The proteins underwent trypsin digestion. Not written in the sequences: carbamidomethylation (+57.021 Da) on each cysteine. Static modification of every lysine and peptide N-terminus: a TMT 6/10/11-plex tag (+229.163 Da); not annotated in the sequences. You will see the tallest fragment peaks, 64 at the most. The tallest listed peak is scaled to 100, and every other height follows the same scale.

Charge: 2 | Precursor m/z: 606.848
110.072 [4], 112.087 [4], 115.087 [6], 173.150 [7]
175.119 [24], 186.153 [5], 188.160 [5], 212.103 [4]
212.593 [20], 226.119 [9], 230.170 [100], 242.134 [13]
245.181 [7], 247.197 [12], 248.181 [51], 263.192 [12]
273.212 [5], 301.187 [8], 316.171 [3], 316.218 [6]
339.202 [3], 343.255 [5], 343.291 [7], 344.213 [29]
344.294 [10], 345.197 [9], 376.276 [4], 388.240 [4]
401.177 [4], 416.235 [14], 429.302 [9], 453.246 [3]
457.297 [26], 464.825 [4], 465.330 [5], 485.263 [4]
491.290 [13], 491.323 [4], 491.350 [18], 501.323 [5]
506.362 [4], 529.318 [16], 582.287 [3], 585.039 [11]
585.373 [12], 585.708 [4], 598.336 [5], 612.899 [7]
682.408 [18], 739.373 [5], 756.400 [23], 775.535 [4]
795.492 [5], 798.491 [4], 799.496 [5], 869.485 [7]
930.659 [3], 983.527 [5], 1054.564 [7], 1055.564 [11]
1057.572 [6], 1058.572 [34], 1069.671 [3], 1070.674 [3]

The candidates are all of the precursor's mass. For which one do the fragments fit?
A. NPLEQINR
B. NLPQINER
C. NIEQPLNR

B (NLPQINER). Ion types: b and y; matched: 3 for A, 7 for B and 5 for C.

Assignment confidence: almost certain, 99%
Peak labels:
m/z 230.170: whole tag
m/z 344.213: b1
m/z 457.297: b2
m/z 175.119: y1
m/z 756.400: y6
m/z 682.408: b4
m/z 429.302: a2
m/z 869.485: y7
m/z 316.218: a1
m/z 598.336: precursor-NH3^2
m/z 795.492: b5
m/z 739.373: y6-NH3
m/z 401.177: y3-NH3
m/z 112.087: R-NH3 immonium
m/z 453.246: internal-PQIN
m/z 582.287: internal-PQINE
m/z 339.202: internal-LPQ